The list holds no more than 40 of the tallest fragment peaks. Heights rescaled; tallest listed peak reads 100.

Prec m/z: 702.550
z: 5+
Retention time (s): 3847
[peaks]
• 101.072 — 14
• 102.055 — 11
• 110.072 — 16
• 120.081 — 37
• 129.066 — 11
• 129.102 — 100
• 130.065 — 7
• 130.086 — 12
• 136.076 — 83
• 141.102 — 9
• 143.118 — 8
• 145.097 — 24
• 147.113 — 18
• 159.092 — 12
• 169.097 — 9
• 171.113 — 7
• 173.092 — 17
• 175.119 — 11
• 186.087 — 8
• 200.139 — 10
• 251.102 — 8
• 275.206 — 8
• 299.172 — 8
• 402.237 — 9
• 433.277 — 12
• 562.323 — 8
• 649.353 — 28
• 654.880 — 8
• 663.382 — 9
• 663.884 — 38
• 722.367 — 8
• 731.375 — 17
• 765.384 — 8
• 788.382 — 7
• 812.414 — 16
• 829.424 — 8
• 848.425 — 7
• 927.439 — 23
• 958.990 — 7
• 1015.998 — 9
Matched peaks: 147.113 [y1 +K]; 275.206 [y2 +K]; 433.277 [y4 +SA]; 145.097 [y4(3+)]; 562.323 [y5 +E]; 649.353 [y6 +S]; 812.414 [y7 +Y]; 927.439 [y8 +D]; 788.382 [y13(2+)]; 1015.998 [y17(2+)]; 186.087 [b2 +QG]; 299.172 [b3 +L]; 129.102 [y1-H2O]; 130.086 [y1-NH3]; 731.375 [b14-NH3(2+)]; 101.072 [a1]; 141.102 [int(PA-CO)]; 143.118 [int(GL-CO)]; 169.097 [int(PA)]; 171.113 [int(GL)]; 173.092 [int(AT)]; 200.139 [int(AK)]; 251.102 [int(YS)]; 102.055 [Imm-E]; 110.072 [Imm-H]; 136.076 [Imm-Y]; 159.092 [Imm-W]
What it could be:
  QGLLDKHGKPTDSTPATWKQ(+0.98)EYVDYSESAKK - good, 90%
PTMs: deamidation on Q20
Calculated mass: 3507.7158 Da
Explained intensity: 75%
Cleavages seen: 11 of 30
Taxon: Homo sapiens
Neutral mass: 3507.714 Da

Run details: Sampled organism(s): Homo sapiens. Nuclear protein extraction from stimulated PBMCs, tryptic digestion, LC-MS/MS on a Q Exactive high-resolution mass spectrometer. Sample conditions: material: peripheral blood mononuclear cells; treatment: inflammatory stimulation; extract: nuclear proteins; method: Q Exactive LC-MS/MS. Enzymatic digestion was performed using trypsin. Fragmentation: HCD.